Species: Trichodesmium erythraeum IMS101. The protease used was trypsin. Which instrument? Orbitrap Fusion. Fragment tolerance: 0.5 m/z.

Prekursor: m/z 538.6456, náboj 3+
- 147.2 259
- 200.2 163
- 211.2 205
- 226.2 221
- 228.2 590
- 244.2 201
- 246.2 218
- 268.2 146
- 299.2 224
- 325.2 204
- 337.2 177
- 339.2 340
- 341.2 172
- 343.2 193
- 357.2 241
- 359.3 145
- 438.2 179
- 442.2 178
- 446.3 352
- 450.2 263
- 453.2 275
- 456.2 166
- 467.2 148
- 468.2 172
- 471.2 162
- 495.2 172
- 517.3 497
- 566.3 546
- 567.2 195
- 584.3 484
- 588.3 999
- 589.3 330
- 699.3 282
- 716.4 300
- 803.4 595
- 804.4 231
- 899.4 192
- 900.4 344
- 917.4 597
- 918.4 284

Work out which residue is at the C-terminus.
That is lysine (K).

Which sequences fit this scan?
1) VQAATLINSQAASLVK [0.99]

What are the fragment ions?
y6 588.3
y9 917.4
y8 803.4
b2 228.2
b6-18 566.3
y5 517.3
b6 584.3
y4 446.3
y6 isotope 589.3
y7 716.4
y9 isotope 918.4
y7-17 699.3
b5-18 453.2
b9^2 or y9-18^2 450.2
y1 147.2
y8 isotope 804.4
b3 299.2
y2 246.2
y3-18 341.2
b5 471.2
y3 359.3

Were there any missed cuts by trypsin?
No missed cleavages.